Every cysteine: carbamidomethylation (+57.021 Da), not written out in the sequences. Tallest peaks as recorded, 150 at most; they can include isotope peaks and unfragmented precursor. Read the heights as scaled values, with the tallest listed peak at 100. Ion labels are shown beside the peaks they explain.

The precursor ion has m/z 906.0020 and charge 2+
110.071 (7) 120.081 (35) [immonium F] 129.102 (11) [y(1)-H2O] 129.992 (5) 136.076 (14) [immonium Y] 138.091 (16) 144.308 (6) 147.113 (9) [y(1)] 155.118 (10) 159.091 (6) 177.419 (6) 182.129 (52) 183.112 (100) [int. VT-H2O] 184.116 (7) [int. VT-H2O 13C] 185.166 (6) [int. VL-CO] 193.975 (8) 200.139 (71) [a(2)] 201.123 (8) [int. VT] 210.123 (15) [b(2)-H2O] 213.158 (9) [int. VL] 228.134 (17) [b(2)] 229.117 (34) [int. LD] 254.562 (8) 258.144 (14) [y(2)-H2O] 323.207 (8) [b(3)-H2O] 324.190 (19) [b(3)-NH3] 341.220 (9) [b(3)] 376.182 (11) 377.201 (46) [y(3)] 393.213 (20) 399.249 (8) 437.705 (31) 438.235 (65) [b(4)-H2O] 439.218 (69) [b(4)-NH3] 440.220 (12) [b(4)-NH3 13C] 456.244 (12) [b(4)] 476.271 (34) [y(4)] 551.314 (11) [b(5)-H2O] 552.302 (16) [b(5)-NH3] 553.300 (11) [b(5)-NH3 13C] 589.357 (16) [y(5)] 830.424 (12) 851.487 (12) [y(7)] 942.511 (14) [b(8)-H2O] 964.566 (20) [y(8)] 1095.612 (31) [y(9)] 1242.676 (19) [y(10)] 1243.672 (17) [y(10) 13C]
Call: QVLDLFMLYVLVTEK
Probability correct: 0.99
Chemical formula: C86H139N17O23S | Calculated mass: 1809.9950 Da | From protein: AT-rich interactive domain-containing protein 3A (ARID3A, Q99856) | Protein's organism: Homo sapiens | Observed mass: 1809.989 Da | Order not shown by the fragments: Q1-V2, Y9-V10, T13-E14

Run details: The sample was prepared from Homo sapiens. Protease: trypsin. Ion dissociation was performed by HCD.